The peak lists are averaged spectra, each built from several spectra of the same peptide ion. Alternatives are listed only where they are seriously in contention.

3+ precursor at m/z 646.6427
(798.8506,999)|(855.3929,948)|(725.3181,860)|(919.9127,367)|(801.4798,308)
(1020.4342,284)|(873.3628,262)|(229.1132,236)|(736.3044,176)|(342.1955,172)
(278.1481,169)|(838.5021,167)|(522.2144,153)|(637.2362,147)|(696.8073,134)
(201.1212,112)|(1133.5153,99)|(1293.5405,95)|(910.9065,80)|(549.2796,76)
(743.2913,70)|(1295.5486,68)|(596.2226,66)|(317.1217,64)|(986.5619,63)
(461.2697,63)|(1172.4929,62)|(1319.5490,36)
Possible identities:
  VELFGVC(cam)IFHVDEDMK (confidence 99%)
Modified residues: carbamidomethylation on C7
Elemental formula: C87H132N20O26S2
Intensity explained: 85%
Cleavages seen: 13 of 15
Order taken from the database: E13-D14, M15-K16
Marked peaks:
798.8506 → y13²⁺
855.3929 → y14²⁺
725.3181 → y12²⁺
919.9127 → y15²⁺
1020.4342 → y8
873.3628 → y7
229.1132 → b2
736.3044 → y6
342.1955 → b3
278.1481 → y2
522.2144 → y4
637.2362 → y5
696.8073 → y11²⁺
201.1212 → a2
1133.5153 → y9
1293.5405 → y10
910.9065 → y15-H2O²⁺
317.1217 → internal-GVC(cam)

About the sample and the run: In terms of species, the sample is from Zea mays. The experiment used CID for fragmentation.